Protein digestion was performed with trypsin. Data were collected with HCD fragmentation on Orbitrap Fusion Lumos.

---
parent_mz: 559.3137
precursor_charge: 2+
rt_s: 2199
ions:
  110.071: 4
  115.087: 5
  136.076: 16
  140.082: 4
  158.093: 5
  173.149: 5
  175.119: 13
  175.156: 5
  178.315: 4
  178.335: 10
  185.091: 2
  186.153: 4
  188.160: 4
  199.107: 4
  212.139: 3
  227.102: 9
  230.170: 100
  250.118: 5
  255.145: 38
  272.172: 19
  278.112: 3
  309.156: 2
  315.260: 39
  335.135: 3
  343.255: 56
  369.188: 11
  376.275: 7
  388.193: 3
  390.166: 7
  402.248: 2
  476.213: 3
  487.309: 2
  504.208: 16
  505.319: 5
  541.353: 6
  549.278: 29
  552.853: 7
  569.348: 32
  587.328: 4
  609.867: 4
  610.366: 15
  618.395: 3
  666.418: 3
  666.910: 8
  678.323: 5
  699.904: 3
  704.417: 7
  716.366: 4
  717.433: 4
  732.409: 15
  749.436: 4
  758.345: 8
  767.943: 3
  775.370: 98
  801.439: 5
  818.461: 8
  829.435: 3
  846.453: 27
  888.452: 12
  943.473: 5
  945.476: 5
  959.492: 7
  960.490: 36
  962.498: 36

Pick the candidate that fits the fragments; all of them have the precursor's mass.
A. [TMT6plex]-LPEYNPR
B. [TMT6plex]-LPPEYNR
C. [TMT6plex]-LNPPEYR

A = [TMT6plex]-LPEYNPR. Matched b and y ions by option: 10 for A, 5 for B and 4 for C.

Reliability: 99%
Interpreted peaks: 136.076 imm(Y); 158.093 y1-NH3; 175.119 y1; 199.107 int. PE-CO; 227.102 int. PE; 230.170 cleaved tag; 250.118 int. YN-CO; 255.145 y2-NH3; 272.172 y2; 278.112 int. YN; 315.260 a1; 343.255 b1; 369.188 y3-NH3; 388.193 y6^2; 390.166 int. PEY; 504.208 int. PEYN; 541.353 a3; 549.278 y4; 569.348 b3; 678.323 y5; 704.417 a4; 732.409 b4; 758.345 y6-NH3; 775.370 y6; 818.461 a5; 829.435 b5-NH3; 846.453 b5